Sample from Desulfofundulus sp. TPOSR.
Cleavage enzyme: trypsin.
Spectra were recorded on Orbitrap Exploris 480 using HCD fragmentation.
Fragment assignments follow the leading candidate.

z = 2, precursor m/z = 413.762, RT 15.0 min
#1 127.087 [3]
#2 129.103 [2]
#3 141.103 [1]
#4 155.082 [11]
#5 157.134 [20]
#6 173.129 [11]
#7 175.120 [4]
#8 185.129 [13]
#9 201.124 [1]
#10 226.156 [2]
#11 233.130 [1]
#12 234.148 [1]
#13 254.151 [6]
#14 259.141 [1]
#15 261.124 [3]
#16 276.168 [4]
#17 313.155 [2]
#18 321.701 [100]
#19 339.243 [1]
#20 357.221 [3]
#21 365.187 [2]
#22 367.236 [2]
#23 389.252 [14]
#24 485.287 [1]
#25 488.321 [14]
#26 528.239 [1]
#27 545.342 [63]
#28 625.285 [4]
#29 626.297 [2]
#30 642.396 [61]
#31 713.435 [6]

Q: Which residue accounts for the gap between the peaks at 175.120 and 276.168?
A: The gap amounts to 101.048; the matching residue is threonine (T) at residue mass 101.048.

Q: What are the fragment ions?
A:
ion	m/z
y1 +R	175.120
y2 +T	276.168
y3 +I	389.252
y4 +V	488.321
y5 +G	545.342
y6 +P	642.396
y6 2+	321.701
y7 +A	713.435
y7 2+	357.221
b2 +IA	185.129
y2-NH3	259.141
a2	157.134
internal-PG-CO	127.087
internal-PG	155.082
internal-PGV	254.151
internal-PGVI	367.236

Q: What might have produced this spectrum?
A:
  IAPGVITR, 0.99